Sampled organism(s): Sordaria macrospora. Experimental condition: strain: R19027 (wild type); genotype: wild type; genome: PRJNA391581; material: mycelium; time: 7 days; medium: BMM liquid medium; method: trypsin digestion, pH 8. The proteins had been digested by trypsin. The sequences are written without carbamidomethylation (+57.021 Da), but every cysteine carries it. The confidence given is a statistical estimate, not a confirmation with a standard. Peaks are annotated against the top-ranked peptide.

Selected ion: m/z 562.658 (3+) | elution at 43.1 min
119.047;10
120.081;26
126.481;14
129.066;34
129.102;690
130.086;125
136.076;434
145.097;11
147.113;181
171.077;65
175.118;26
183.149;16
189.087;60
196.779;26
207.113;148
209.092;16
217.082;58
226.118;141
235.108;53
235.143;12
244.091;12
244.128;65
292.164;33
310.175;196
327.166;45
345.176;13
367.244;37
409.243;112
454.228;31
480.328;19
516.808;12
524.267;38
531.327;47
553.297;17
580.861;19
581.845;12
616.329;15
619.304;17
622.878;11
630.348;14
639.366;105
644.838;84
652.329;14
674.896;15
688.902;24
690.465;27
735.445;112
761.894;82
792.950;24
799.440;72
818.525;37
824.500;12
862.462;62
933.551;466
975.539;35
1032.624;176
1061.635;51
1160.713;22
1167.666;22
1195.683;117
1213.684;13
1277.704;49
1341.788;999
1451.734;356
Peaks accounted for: 147.113 y1 | 310.175 y2 | 409.243 y3 | 524.267 y4 | 652.329 y5 | 862.462 y7 | 975.539 y8 | 622.878 y10^2 | 1341.788 y11 | 735.445 y12^2 | 792.950 y13^2 | 217.082 b2 | 345.176 b3 | 824.500 b7 | 581.845 b10^2 | 1277.704 b11 | 639.366 b11^2 | 688.902 b12^2 | 129.102 y1-H2O | 130.086 y1-NH3 | 292.164 y2-H2O | 327.166 b3-H2O | 630.348 b11-H2O^2 | 189.087 a2 | 244.091 QD internal | 244.128 DK internal | 367.244 PLR internal | 454.228 PLQD internal | 480.328 PLRL internal | 553.297 PLQDV internal | 690.465 PLRLPL internal | 136.076 imm(Y)
Best candidate: TDKPLRLPLQDVYK - 0.99
Modifications: none; Backbone bonds with an ion: 11 of 13; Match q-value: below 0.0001; Protein: Elongation factor 1-alpha (TEF, Q09069); Position in protein: 241-254; Protein's organism: Sordaria macrospora